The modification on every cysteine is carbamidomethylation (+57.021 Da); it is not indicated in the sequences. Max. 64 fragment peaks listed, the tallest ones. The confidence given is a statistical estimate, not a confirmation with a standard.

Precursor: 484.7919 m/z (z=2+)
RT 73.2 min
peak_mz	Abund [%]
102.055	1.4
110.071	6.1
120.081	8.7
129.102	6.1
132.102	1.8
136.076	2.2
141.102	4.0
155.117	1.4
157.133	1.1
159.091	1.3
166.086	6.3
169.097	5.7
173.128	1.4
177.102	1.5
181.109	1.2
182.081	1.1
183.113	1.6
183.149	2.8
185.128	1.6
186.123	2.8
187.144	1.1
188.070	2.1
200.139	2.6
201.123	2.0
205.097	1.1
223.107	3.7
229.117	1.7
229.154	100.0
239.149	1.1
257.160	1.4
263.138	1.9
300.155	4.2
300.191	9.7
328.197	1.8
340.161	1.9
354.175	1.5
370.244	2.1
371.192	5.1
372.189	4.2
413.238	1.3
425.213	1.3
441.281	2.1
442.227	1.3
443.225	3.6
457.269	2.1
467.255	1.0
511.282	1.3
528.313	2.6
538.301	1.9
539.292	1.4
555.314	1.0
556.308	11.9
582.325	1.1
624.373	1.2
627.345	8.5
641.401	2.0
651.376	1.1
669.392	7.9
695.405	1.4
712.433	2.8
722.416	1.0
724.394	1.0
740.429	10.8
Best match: GKADIAIAPL (confidence 0.98)
Modifications: none
Chemical formula: C44H77N11O13
Calculated monoisotopic mass: 967.5702 Da
Cleavages seen: 7 of 9
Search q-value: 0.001
Protein: Glutamate receptor 2 (GRIA2, P42262)
Taxon: Homo sapiens
Measured neutral mass: 967.569 Da
Fragment assignments:
132.102  y1+
229.154  y2+
300.191  y3+
186.123  b2+
257.160  b3+
372.189  b4+
556.308  b6+
669.392  b7+
740.429  b8+
169.097  b2-NH3+
239.149  b3-H2O+
354.175  b4-H2O+
467.255  b5-H2O+
538.301  b6-H2O+
651.376  b7-H2O+
722.416  b8-H2O+
528.313  a6+
641.401  a7+
712.433  a8+
157.133  IA-CO internal
185.128  IA internal
200.139  KA internal
201.123  DI-CO internal
229.117  DI internal
300.155  ADI internal
371.192  ADIA internal
413.238  DIAI internal

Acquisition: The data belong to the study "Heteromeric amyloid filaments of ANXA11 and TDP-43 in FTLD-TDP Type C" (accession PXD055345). This sample is of Homo sapiens origin. Recorded for this sample: material: prefrontal cortex, sarkosyl-insoluble filament extract; clinical group: FTLD-TDP type C; extract: sarkosyl-insoluble, chymotrypsin digest; fraction: 2. Digestion protease: chymotrypsin. The instrument in this experiment was Q Exactive Plus; ions were fragmented by HCD.